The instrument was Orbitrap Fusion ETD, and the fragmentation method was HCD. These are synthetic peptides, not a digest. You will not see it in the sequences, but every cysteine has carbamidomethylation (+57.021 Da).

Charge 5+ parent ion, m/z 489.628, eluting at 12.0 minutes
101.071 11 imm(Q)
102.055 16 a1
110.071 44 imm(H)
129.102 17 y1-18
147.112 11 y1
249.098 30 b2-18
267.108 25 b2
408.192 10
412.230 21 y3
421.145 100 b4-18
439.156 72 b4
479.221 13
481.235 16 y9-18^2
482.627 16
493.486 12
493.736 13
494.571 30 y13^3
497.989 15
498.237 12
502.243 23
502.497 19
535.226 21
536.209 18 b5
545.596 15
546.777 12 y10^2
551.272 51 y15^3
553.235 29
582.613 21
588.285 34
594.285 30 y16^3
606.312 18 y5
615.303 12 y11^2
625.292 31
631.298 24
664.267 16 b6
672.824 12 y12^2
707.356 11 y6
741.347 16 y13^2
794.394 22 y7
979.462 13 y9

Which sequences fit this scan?
EHGDPQEGLHDHLGQSTGHHQK, high, 99%

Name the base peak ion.
The signal at m/z 421.145 is annotated b4-18: the first 4 residues (EHGD), charge 1+ after loss of water.

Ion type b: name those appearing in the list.
b2, b4, b5 and b6.

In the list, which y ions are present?
y1, y3, y5, y6, y7, y9, y10, y11, y12, y13, y15 and y16.

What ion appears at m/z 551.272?
Peak m/z 551.272 -> y15^3: the last 15 residues (GLHDHLGQSTGHHQK), charge 3+.